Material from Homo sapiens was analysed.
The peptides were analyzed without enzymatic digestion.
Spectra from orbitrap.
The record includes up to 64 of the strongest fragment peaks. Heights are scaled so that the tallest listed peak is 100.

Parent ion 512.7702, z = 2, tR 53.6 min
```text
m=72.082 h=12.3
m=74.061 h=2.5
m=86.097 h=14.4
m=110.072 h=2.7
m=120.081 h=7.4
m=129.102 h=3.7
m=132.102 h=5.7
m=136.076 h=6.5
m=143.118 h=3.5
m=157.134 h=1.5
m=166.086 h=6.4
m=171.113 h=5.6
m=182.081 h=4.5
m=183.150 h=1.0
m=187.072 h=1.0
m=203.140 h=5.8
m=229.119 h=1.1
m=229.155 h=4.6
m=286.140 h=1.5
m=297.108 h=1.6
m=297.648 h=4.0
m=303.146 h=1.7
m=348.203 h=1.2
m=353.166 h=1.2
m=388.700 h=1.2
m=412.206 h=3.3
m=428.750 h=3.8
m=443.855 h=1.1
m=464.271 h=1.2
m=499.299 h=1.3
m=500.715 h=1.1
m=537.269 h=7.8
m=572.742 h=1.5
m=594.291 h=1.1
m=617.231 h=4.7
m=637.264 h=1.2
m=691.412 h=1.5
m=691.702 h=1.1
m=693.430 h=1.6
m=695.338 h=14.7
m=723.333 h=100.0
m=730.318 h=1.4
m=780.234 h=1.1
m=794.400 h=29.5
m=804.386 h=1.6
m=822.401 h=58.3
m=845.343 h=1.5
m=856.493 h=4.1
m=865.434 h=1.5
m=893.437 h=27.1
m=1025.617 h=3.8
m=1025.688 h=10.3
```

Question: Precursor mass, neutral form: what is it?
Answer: Applying (m/z − 1.00728) × 2 yields 1023.526 Da.

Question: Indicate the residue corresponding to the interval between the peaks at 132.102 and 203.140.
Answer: Taking the difference yields 71.038, in agreement with alanine (A), residue mass 71.037.

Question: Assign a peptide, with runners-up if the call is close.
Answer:
1. GRWHGEVAI | 99%

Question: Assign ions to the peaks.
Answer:
  723.333 b6
  822.401 b7
  893.437 b8
  695.338 a6
  86.097 immonium L/I
  72.082 immonium V
  537.269 b4
  203.140 y2
  132.102 y1
  171.113 internal VA
  297.648 b5^2
  143.118 internal VA-CO
  110.072 immonium H
  804.386 b7-H2O
  286.140 internal GEV
  353.166 b6-H2O^2
  594.291 b5
  229.119 internal EV
  187.072 internal GE

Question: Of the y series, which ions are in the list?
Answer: y1 and y2.

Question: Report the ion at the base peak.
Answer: m/z 723.333 is assigned as b6, that is, the first 6 residues (GRWHGE), charge 1+.

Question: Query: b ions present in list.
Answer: b4, b5, b6, b7 and b8.